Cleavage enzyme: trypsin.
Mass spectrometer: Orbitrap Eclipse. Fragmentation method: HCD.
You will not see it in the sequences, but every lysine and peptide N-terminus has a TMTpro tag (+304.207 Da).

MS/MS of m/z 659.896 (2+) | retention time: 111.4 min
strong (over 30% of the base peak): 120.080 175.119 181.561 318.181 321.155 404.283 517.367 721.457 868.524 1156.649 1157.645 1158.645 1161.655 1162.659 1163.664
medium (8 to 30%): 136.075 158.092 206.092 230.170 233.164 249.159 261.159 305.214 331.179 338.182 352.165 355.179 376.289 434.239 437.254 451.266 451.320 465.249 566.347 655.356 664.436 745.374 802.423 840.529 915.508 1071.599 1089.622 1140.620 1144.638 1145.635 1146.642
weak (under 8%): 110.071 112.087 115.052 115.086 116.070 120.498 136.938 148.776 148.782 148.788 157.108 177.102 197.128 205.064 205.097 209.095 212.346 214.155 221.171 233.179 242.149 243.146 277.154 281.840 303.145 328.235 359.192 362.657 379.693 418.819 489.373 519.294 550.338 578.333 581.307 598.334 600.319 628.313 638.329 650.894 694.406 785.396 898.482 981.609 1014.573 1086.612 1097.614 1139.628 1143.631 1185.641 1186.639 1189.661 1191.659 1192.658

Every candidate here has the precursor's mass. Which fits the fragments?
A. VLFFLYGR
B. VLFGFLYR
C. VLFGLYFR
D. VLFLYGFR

Candidate B. The number of matched b and y ions is 7 for A, 13 for B, 9 for C and 7 for D.

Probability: 0.99
Interpreted peaks: 175.119 (y1 +R) | 338.182 (y2 +Y) | 451.266 (y3 +L) | 598.334 (y4 +F) | 655.356 (y5 +G) | 802.423 (y6 +F) | 915.508 (y7 +L) | 404.283 (b1 +V) | 517.367 (b2 +L) | 664.436 (b3 +F) | 721.457 (b4 +G) | 868.524 (b5 +F) | 981.609 (b6 +L) | 157.108 (y1-H2O) | 158.092 (y1-NH3) | 321.155 (y2-NH3) | 434.239 (y3-NH3) | 581.307 (y4-NH3) | 638.329 (y5-NH3) | 785.396 (y6-NH3) | 898.482 (y7-NH3) | 376.289 (a1) | 489.373 (a2) | 840.529 (a5) | 650.894 (p-H2O 2+) | 318.181 (internal-LFG) | 352.165 (internal-FGF) | 465.249 (internal-LFGF) | 112.087 (Imm-R-NH3) | 120.080 (Imm-F) | 136.075 (Imm-Y) | 305.214 (tag ion)